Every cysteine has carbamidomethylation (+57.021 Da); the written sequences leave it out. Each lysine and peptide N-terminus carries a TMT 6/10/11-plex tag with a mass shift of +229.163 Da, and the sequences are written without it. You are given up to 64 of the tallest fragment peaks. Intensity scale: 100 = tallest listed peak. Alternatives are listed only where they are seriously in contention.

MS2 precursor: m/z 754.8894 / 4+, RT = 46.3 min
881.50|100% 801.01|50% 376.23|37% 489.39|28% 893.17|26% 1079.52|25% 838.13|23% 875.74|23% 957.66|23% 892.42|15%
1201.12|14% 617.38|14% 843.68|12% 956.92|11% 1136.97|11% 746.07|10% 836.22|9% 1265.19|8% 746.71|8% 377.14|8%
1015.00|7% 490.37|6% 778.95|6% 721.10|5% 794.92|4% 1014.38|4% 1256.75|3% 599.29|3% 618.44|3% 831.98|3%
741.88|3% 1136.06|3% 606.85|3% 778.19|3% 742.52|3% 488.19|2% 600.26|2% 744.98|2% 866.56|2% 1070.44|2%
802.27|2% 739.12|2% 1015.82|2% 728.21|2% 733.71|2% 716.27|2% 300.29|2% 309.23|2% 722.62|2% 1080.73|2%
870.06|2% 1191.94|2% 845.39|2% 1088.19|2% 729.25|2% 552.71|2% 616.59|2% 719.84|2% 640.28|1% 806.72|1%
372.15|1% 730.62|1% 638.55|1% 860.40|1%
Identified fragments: y1 376.23, y2 489.39, y3 617.38, b2 488.19, b8^2+ 606.85, b10^2+ 721.10, b12^2+ 836.22, b13^2+ 892.42, b14^2+ 956.92, b15^2+ 1014.38, b16^2+ 1079.52, b17^2+ 1136.06, y3-18 599.29, y1 iso1 377.14, y2 iso1 490.37, y3 iso1 618.44
Peptide: EEIDLLNRDLDDIEDENEQLK (prob. 99%)
PTMs: only the fixed ones
Theoretical neutral mass: 3015.5290 Da
Matched intensity: 31%
Bond coverage: 12 of 20
Taxon: Homo sapiens
Neutral mass: 3015.528 Da

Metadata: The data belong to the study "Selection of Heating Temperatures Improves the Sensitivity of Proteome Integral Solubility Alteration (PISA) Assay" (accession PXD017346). Sample origin: Homo sapiens. Proteins were digested with trypsin. Measured on Orbitrap Fusion (CID). MS2 resolution: low (0.5 m/z tolerance).